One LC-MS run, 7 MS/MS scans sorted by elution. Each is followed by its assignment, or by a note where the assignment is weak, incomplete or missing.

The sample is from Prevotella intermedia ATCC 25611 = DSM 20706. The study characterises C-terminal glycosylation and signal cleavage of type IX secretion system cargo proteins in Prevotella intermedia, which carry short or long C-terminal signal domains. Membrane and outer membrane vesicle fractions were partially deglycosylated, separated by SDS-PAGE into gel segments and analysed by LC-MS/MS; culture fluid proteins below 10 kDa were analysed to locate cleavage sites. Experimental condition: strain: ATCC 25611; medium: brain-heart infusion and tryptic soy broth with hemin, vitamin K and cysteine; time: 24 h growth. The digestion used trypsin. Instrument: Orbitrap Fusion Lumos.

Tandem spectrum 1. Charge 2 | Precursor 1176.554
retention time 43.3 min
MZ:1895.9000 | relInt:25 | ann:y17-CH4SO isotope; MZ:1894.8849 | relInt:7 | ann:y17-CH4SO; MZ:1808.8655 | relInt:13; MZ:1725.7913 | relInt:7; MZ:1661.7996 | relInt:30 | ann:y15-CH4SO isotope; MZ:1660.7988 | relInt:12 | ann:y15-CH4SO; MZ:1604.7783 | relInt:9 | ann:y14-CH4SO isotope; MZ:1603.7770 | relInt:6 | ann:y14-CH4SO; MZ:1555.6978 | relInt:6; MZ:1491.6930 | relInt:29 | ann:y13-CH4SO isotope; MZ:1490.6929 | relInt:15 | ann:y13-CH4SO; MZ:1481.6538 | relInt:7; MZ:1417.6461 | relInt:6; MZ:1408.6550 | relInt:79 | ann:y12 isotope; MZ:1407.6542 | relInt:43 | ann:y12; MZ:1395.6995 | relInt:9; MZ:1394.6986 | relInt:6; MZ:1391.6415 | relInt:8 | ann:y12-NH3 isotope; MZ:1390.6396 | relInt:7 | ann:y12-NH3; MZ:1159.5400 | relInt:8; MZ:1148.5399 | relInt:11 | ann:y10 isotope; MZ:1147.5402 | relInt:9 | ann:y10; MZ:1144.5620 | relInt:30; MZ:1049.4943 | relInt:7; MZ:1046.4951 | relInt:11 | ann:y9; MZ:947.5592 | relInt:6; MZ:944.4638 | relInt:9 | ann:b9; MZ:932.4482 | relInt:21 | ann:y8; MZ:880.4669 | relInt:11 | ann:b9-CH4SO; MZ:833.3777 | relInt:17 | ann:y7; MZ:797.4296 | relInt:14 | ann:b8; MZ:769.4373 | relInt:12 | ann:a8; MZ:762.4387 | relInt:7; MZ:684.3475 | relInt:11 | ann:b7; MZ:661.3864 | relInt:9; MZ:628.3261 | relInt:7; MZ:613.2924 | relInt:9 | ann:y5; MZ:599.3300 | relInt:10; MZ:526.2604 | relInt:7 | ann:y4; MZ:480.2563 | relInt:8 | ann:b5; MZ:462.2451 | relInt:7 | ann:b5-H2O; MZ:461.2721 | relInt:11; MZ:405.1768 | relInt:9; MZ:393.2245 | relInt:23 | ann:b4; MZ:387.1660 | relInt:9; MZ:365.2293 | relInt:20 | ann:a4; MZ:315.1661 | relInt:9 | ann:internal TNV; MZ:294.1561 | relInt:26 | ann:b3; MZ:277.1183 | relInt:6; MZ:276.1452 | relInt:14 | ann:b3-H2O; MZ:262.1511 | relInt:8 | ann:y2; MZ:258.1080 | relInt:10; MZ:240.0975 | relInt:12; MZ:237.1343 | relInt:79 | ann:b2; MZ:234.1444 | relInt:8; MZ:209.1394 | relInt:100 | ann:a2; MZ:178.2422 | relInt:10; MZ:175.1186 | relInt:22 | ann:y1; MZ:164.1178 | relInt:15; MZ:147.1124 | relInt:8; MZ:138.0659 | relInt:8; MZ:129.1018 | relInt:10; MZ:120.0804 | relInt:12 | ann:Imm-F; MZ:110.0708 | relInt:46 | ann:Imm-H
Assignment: HVGVSFGLM[+15.9949]PYTNVGYSYTSR picked at isotope +1
Assignment confidence: about even
Alternatives: HVGVSFGLM[+15.9949]PYTN[+0.9840]VGYSYTSR (less likely)

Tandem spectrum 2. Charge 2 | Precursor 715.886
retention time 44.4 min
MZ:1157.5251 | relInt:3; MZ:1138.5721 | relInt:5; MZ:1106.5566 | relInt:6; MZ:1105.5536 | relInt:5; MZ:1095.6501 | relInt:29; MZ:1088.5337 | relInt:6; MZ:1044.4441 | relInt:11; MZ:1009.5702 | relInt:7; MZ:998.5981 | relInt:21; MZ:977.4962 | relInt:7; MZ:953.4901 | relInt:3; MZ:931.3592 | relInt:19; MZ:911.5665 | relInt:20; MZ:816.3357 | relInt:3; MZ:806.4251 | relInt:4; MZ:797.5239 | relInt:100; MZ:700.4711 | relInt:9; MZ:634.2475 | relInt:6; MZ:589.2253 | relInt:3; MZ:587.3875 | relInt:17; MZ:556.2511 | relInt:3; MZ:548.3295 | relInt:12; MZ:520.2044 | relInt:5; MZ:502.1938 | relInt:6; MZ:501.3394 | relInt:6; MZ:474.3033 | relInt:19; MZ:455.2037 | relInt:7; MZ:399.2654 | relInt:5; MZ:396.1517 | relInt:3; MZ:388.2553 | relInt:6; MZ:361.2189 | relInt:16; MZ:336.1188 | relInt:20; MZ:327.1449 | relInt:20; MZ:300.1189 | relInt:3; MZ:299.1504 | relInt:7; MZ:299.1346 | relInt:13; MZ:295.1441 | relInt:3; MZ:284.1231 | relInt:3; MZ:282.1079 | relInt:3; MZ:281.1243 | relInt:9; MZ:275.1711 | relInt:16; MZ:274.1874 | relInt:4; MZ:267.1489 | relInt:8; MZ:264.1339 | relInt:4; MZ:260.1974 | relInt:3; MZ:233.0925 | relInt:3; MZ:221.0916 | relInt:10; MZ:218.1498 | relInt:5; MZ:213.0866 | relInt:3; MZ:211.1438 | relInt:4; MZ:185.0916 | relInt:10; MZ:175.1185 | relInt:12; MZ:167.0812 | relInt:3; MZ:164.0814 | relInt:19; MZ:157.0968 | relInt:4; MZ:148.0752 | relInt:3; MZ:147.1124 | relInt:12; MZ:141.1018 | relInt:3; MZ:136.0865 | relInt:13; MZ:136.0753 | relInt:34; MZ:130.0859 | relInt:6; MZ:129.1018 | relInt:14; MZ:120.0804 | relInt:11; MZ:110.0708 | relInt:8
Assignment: no confident match

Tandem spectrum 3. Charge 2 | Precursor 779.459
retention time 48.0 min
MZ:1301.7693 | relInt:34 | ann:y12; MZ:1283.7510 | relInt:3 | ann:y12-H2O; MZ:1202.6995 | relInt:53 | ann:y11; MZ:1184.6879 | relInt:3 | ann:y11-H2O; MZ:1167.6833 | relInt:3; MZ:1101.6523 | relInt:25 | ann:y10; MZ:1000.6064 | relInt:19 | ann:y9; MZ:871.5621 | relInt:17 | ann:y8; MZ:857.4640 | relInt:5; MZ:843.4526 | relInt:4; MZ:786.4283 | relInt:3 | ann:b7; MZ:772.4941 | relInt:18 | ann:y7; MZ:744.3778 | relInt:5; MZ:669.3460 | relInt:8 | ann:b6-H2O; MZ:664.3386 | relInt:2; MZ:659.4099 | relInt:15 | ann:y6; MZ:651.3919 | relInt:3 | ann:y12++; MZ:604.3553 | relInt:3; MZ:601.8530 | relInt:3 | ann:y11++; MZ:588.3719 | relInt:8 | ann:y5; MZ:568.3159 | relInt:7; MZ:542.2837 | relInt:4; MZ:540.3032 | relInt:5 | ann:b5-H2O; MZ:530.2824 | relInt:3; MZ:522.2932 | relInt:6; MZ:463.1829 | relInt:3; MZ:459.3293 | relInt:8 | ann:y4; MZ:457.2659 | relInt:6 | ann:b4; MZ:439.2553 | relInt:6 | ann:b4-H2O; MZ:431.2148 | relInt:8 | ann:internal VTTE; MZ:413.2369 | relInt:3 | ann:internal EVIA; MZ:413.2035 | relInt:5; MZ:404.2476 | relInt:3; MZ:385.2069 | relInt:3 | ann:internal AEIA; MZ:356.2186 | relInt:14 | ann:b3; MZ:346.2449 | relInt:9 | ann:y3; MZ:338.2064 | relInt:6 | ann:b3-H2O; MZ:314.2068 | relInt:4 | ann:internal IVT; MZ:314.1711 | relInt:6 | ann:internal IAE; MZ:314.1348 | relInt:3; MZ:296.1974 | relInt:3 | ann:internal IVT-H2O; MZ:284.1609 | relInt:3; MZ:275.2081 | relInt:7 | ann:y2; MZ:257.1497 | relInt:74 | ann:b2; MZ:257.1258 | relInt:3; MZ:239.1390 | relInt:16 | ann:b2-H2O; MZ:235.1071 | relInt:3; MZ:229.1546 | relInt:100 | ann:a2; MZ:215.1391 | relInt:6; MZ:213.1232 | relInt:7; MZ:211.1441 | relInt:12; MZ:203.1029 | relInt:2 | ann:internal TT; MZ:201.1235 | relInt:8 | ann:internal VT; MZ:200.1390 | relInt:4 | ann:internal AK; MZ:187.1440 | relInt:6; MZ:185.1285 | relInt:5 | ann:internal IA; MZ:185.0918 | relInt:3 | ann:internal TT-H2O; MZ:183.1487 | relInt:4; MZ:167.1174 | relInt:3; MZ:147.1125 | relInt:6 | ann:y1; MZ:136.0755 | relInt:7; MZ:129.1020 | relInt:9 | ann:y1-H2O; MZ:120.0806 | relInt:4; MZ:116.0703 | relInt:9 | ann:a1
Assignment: [+42.0106]-TIVTTEVIAEIAKK
Assignment confidence: more likely than not

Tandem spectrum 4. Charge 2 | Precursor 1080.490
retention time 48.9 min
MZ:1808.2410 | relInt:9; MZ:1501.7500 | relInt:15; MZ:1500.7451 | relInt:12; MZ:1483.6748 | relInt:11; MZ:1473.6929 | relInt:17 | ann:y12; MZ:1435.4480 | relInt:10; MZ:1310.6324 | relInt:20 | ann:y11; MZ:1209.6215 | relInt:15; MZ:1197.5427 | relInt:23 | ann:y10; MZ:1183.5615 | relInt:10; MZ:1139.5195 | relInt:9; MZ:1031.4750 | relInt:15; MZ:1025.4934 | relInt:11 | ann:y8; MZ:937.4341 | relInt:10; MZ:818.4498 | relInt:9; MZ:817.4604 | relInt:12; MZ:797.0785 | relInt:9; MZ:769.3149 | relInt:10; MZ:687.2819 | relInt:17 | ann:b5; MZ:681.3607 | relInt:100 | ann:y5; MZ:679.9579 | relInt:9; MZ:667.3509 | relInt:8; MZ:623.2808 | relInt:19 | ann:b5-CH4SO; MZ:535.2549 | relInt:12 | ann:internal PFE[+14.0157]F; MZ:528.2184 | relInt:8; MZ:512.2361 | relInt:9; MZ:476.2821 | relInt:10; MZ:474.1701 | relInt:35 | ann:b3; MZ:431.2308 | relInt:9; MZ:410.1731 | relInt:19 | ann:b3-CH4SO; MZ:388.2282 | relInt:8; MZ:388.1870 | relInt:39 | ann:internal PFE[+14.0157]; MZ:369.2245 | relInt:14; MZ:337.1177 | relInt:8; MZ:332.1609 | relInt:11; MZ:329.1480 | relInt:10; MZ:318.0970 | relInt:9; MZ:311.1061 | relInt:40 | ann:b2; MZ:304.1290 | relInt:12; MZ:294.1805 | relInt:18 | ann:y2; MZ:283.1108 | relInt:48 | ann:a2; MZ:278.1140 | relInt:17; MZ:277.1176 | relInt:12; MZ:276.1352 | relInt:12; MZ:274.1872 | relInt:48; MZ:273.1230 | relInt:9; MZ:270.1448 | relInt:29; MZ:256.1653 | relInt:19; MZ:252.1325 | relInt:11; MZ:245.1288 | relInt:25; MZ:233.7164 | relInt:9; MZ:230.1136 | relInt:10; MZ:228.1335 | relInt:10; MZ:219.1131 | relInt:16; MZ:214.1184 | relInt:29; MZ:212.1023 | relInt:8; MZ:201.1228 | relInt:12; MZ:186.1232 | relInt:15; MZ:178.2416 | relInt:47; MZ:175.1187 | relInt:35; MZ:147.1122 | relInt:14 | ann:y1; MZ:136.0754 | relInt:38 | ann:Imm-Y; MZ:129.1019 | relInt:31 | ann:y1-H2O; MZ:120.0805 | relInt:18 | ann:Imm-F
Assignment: M[+15.9949]YYNVYIGDNTEPFE[+14.0157]FK
Assignment confidence: highly likely
Intensity explained: 44%
Cleavages seen: 9 of 16
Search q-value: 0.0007

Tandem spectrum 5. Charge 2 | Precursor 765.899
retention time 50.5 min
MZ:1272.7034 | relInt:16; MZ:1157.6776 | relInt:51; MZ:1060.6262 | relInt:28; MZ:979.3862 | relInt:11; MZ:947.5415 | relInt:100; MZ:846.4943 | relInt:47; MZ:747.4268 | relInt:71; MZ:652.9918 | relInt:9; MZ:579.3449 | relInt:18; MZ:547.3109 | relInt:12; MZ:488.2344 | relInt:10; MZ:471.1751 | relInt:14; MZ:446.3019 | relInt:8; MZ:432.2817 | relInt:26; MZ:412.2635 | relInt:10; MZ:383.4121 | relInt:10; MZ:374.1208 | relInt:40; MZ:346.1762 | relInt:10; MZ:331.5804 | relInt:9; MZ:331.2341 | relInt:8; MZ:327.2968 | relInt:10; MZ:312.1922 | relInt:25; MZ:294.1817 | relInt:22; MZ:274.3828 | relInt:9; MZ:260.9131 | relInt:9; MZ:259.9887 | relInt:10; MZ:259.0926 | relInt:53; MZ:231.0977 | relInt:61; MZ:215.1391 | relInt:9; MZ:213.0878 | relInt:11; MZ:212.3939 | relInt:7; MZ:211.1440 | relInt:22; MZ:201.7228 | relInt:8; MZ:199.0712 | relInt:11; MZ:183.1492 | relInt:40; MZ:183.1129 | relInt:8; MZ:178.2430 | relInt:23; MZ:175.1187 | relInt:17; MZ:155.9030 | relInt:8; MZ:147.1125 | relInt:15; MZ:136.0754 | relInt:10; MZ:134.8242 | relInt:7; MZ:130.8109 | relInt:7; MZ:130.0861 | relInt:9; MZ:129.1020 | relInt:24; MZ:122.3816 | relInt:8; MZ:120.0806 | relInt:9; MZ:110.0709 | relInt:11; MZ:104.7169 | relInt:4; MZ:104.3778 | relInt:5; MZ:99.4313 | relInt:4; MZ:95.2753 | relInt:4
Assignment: unidentified

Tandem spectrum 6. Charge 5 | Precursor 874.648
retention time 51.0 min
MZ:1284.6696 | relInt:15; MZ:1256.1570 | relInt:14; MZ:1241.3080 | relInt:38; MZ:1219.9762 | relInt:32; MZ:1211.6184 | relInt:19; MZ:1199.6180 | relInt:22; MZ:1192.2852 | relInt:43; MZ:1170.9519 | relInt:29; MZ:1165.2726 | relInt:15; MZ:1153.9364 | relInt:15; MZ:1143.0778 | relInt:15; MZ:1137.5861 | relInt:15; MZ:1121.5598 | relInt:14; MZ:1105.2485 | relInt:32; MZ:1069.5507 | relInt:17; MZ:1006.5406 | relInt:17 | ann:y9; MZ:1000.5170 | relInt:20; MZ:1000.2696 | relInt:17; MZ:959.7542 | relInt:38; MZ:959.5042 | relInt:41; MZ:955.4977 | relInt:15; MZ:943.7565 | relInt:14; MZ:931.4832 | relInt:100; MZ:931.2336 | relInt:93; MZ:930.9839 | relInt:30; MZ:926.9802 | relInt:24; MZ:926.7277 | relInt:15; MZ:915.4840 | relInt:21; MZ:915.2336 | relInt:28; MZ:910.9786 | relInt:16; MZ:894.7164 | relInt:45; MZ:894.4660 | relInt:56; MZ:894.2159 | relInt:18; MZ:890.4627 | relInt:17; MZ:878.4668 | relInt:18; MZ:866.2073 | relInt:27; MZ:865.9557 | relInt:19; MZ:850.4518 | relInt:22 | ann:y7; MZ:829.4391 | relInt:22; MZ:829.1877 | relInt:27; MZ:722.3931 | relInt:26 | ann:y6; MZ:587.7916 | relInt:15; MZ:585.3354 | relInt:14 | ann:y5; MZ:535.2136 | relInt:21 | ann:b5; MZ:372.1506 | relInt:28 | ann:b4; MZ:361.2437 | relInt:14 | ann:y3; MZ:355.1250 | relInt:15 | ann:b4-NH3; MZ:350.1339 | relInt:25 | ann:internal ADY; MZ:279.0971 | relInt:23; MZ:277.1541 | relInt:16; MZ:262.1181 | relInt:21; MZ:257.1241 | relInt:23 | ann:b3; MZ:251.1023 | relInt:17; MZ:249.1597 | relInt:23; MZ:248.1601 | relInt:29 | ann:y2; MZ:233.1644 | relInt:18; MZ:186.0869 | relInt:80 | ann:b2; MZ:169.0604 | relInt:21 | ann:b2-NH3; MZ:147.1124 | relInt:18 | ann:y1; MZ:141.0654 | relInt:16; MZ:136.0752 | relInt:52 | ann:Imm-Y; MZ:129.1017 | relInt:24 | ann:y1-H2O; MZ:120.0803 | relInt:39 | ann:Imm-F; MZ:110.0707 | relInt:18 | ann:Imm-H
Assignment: ANADYLFNFSNYLLGYRPDRPLSVSGILGM[+15.9949]GVQHSHLTK picked at isotope +2
Assignment confidence: more likely than not
Alternatives: ANADYLFNFSNYLLGYRP[+15.9949]DRPLSVSGILGMGVQHSHLTK picked at isotope +2 (less likely); ANADYLFNFSNYLLGYRPDRP[+15.9949]LSVSGILGMGVQHSHLTK picked at isotope +2 (less likely)

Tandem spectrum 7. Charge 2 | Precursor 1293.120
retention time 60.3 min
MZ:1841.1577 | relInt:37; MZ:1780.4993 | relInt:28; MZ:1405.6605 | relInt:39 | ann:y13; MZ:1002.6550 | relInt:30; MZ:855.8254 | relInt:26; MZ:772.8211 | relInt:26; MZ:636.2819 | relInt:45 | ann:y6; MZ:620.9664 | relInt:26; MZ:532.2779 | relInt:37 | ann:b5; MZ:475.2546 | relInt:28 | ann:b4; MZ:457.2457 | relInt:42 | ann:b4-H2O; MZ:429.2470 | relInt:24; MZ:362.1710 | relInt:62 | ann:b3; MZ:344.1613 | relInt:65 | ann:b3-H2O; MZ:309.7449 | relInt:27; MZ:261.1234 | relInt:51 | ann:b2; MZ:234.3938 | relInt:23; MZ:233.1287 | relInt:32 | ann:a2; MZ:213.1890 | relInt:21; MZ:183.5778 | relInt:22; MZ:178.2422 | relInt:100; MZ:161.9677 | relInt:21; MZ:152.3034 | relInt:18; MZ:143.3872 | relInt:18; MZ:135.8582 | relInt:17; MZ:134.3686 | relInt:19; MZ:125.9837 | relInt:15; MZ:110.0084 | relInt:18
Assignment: [+26.0157]-AYTIGSEGVYIGYSFTLTSASDEK
Assignment confidence: about even